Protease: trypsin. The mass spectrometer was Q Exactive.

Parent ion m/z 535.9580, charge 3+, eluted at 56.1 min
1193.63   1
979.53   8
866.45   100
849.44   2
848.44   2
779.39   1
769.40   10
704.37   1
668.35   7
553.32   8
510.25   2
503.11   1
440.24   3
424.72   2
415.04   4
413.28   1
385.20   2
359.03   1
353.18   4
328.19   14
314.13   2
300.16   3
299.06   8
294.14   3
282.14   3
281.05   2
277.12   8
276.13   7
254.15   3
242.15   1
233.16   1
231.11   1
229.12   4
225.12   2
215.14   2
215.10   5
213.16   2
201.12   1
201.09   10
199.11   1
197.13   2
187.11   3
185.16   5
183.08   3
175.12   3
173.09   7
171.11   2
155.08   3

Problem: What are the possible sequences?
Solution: EAVLDVIPTDIHQR, 99%

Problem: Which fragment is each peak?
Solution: 175.12 y1 +R, 440.24 y3 +HQ, 553.32 y4 +I, 668.35 y5 +D, 769.40 y6 +T, 385.20 y6^2+, 866.45 y7 +P, 979.53 y8 +I, 1193.63 y10 +DV, 201.09 b2 +EA, 300.16 b3 +V, 848.44 y7-H2O, 424.72 y7-H2O^2+, 183.08 b2-H2O, 282.14 b3-H2O, 510.25 b5-H2O, 173.09 a2, 171.11 int. AV, 185.16 int. VL-CO, 187.11 int. DV-CO, 199.11 int. PT, 201.12 int. LD-CO, 213.16 int. VL, 215.10 int. DV, 229.12 int. LD, 328.19 int. VLD

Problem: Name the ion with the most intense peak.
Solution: The peak at m/z 866.45 is the ion y7, which here means the last 7 residues (PTDIHQR), charge 1+.

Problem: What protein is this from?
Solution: Fructose-1,6-bisphosphatase 1 (FBP1, P09467), residues 301 to 314.